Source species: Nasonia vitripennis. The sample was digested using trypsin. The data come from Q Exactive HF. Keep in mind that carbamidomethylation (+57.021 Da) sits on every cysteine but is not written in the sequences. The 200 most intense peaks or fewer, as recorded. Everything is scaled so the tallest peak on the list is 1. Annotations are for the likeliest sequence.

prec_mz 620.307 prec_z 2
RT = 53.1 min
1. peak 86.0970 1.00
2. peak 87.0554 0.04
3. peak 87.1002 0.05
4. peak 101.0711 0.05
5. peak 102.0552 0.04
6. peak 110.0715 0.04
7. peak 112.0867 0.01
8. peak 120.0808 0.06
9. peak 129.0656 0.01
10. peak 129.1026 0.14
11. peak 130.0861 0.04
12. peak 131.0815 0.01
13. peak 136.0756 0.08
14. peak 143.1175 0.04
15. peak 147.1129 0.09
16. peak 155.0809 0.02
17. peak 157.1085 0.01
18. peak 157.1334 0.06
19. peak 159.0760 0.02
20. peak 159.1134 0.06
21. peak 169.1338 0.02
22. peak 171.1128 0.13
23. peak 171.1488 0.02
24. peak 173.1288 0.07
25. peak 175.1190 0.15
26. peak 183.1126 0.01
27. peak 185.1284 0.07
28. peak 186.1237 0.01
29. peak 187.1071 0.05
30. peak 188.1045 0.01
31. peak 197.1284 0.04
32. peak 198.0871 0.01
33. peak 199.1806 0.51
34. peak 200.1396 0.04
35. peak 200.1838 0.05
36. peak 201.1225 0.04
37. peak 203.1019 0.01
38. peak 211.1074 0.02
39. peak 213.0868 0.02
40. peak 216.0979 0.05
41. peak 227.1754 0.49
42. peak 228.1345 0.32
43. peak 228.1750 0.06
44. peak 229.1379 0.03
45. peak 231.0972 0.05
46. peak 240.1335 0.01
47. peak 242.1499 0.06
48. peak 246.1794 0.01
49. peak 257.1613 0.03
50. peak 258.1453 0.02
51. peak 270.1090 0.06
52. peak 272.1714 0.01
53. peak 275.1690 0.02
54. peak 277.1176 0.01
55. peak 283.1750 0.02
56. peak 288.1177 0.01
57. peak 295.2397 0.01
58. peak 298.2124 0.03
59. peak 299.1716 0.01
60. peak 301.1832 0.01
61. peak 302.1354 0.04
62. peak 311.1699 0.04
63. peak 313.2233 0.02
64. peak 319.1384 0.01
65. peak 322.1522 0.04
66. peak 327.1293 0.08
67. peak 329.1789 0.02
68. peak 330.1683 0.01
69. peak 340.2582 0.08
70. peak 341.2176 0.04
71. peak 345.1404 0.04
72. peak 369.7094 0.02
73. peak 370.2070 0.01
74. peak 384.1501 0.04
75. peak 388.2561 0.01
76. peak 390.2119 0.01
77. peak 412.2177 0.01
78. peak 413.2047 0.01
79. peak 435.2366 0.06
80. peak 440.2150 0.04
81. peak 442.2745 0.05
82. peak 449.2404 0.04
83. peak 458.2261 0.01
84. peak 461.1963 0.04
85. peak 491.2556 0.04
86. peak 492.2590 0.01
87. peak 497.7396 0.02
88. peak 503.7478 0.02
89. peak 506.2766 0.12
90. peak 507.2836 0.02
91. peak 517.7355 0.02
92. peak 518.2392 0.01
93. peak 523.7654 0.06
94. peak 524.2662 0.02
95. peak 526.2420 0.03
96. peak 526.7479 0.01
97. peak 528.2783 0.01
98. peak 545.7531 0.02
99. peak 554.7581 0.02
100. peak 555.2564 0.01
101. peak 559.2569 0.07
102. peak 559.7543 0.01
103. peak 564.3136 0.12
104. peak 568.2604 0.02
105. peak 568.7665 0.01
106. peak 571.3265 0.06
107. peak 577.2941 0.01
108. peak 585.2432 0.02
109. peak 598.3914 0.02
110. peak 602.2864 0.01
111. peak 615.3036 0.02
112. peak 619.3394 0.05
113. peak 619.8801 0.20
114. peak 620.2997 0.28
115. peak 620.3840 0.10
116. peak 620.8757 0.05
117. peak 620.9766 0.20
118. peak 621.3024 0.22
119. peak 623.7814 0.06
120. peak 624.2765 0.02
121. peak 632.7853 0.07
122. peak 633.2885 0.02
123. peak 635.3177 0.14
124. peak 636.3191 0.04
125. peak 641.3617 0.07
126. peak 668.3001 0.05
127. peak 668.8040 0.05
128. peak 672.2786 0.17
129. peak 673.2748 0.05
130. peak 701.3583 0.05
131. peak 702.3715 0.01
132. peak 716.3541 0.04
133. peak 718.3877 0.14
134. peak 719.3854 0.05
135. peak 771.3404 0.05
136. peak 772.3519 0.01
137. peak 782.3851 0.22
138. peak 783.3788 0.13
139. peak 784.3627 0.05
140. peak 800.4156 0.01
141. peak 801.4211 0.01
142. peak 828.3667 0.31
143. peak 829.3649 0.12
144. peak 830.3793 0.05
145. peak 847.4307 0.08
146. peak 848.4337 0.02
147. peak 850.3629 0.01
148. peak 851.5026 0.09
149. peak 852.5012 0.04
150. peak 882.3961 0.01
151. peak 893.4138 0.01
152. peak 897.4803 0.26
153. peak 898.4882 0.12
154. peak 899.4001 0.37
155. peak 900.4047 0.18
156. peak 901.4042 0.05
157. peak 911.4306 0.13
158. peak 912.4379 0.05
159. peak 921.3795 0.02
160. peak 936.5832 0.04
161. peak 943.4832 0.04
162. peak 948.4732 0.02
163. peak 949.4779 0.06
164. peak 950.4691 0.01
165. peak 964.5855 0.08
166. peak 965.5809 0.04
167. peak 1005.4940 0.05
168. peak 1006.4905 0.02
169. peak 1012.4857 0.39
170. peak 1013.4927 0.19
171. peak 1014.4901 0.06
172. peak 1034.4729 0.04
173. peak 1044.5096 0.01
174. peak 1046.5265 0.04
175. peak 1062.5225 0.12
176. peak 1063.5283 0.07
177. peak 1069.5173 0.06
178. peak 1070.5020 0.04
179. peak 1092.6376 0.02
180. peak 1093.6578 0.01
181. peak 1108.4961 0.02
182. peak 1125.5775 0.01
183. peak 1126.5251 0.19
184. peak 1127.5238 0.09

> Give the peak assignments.
imm. L/I (86.0970) | imm. L/I M+1 (87.1002) | imm. E (102.0552) | imm. R-NH3 (112.0867) | imm. F (120.0808) | a2 (143.1175) | y1-H2O (157.1085) | b2 (171.1128) | y1 (175.1190) | int GGT-H2O (198.0871) | a3 (200.1396) | int GGT (216.0979) | b3 (228.1345) | b3 M+1 (229.1379) | int GTE-H2O (270.1090) | int GTE (288.1177) | b4-H2O (311.1699) | y2 (322.1522) | b4 (329.1789) | int GGTE (345.1404) | y3 (435.2366) | b5-H2O (440.2150) | y4-CH4SO (442.2745) | b5 (458.2261) | y8-H2O++ (497.7396) | y4 (506.2766) | y4 M+1 (507.2836) | y9-H2O++ (526.2420) | y9-H2O++ M+1 (526.7479) | y10-H2O++ (554.7581) | y10-H2O++ M+1 (555.2564) | y5 (635.3177) | y5 M+1 (636.3191) | y6-CH4SO (718.3877) | y6-CH4SO M+1 (719.3854) | y6 (782.3851) | y7-CH4SO (847.4307) | y7-CH4SO M+1 (848.4337) | y7-H2O (893.4138) | y7 (911.4306) | y7 M+1 (912.4379) | y8-CH4SO (948.4732) | y9-CH4SO (1005.4940) | y9-CH4SO M+1 (1006.4905) | y8 (1012.4857) | y8 M+1 (1013.4927) | y8 M+2 (1014.4901) | y10-CH4SO (1062.5225) | y10-CH4SO M+1 (1063.5283) | y10-H2O (1108.4961) | y10 (1126.5251) | y10 M+1 (1127.5238)

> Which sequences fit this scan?
IGGTEFEALM[Oxidation]R 0.99

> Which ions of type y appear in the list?
y1, y2, y3, y4, y5, y6, y7, y8 and y10.